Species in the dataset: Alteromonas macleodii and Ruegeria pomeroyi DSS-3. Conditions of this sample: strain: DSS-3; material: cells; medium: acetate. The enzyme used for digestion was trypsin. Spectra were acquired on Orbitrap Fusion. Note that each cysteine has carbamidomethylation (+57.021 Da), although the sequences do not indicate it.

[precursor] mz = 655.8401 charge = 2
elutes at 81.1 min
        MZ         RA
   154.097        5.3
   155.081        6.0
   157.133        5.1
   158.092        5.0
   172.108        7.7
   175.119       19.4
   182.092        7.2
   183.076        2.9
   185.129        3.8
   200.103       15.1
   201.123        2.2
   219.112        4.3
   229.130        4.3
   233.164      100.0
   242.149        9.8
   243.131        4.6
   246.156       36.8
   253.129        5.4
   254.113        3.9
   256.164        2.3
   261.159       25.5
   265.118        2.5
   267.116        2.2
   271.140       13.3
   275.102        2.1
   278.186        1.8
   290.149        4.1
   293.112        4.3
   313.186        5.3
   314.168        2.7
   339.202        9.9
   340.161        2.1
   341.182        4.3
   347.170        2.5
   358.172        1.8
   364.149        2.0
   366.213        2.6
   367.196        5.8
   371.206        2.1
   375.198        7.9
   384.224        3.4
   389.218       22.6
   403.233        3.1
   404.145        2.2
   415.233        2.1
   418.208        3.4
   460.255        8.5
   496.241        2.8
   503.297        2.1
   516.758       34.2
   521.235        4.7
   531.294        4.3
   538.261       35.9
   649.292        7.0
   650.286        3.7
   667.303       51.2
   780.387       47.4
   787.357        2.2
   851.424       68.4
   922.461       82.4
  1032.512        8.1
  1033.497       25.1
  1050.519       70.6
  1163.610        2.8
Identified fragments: 233.16: a2 | 922.46: y8 | 1050.52: y9 | 851.42: y7 | 667.30: y5 | 780.39: y6 | 246.16: y2 | 538.26: y4 | 516.76: y9-H2O^2 | 261.16: b2 | 1033.50: y9-NH3 | 389.22: b3 | 175.12: y1 | 200.10: int. QA | 271.14: int. QAA | 242.15: int. IQ | 460.26: b4 | 1032.51: y9-H2O | 375.20: y3 | 172.11: int. QA-CO | 649.29: y5-H2O | 313.19: int. IQA | 157.13: int. AI-CO | 158.09: y1-NH3 | 521.24: y4-NH3 | 531.29: b5 | 229.13: y2-NH3 | 293.11: int. EY | 185.13: int. AI | 384.22: int. IQAA | 1163.61: y10 | 314.17: int. AIE | 265.12: int. EY-CO | 256.16: int. AAI | 275.10: int. EY-H2O | 371.21: b3-H2O | 503.30: a5 | 364.15: int. YEA | 358.17: y3-NH3
Likeliest peptide: FIQAAIEYEAR
Match confidence: 99%
Alternative assignments: none
Mods: none
Calculated monoisotopic mass: 1309.6667 Da
Backbone bonds with an ion: 10 of 10
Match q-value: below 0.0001
Protein match: Aspartyl/glutamyl-tRNA(Asn/Gln) amidotransferase subunit B (gatB, Q5LPK1)
Position in protein: 250-260
Observed mass: 1309.666 Da
Order not fixed by the main ion series: none